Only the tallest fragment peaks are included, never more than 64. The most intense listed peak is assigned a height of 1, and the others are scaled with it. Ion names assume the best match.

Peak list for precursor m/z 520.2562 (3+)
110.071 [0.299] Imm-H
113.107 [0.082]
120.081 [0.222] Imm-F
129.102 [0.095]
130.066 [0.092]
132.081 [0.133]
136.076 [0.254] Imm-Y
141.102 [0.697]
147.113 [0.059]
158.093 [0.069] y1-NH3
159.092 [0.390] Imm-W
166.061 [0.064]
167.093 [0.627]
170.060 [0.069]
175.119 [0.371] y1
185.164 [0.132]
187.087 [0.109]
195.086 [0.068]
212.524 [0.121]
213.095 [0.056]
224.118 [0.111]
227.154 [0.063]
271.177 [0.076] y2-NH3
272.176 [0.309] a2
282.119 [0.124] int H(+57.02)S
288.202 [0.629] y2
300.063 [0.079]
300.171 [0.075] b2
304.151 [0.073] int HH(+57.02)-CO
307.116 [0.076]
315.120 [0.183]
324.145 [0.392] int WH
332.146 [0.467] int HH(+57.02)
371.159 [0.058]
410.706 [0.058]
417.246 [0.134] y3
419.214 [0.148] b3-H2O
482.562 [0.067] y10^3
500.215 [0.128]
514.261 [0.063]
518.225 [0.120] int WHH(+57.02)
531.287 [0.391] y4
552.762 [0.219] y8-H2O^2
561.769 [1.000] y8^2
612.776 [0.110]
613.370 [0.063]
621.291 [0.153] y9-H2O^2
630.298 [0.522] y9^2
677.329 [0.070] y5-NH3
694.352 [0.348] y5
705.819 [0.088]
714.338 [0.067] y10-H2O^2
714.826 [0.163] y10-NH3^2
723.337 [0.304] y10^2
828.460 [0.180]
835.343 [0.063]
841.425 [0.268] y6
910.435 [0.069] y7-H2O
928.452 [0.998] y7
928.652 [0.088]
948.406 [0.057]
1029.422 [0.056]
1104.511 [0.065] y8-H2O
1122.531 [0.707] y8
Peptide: IWHH(+57.02)SFYNELR - probable, 90%
Modified residues: carbamidomethylation on H4; Calculated monoisotopic mass: 1557.7477 Da; Precursor error: -0.6 ppm; Intensity explained: 71%; Cleavages seen: 10 of 10; Order not fixed by the main ion series: none

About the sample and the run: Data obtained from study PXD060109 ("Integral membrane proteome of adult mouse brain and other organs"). Sample source (organism): Mus musculus. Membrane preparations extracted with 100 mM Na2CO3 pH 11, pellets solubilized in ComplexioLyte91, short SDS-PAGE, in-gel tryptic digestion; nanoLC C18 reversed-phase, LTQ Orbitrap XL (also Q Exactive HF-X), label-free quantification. Sample details: genotype: wild type; material: bladder; extract: integral membrane fraction (carbonate-extracted); time: adult. Protein cleavage by trypsin.